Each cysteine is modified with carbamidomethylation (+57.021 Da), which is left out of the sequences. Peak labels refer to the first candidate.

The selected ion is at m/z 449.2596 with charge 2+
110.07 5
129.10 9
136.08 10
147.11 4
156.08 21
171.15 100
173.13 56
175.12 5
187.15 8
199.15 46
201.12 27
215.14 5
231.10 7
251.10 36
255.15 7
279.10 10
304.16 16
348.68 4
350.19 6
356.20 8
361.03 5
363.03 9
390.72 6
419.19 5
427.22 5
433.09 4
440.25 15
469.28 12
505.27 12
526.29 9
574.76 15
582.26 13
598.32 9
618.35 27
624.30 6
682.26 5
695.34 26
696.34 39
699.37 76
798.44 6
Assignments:
110.07 Imm-H
156.08 y1+
171.15 a2+
173.13 internal-VT-CO
187.15 internal-IT-CO
199.15 b2+
201.12 internal-VT
215.14 internal-IT
231.10 internal-TQ(deam)
255.15 y2+
350.19 y6++
356.20 y3+
390.72 y7-H2O++
440.25 prec-H2O++
469.28 y4+
598.32 y5+
699.37 y6+
798.44 y7+
Suggested sequence: VVTQ(deam)ITVH - very high
Formula: C40H68N10O13
Calculated mass: 896.4967 Da
Backbone bonds with an ion: 7 of 7
Protein match: Calpain-6 (CAPN6, Q9Y6Q1)
Protein's organism: Homo sapiens
Neutral mass: 896.505 Da

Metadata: Derived from Homo sapiens. The data were collected using HCD fragmentation.